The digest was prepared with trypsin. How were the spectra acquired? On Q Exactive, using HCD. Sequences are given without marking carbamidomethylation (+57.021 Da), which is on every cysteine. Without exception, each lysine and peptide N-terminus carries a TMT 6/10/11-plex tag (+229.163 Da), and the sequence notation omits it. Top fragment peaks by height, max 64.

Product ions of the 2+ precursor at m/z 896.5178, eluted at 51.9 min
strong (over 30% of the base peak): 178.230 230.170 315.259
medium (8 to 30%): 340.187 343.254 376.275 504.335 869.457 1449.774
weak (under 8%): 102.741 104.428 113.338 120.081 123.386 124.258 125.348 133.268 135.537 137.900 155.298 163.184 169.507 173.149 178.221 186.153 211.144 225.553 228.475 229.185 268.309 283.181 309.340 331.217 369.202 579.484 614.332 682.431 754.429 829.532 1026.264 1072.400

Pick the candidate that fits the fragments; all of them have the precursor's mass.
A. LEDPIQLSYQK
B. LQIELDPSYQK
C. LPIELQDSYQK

The answer is C.

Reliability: 99%
Interpreted peaks: 230.170 tag ion, 315.259 a1, 340.187 int. PIE, 343.254 b1, 376.275 y1, 504.335 y2, 682.431 b4, 754.429 y4, 869.457 y5, 1449.774 y10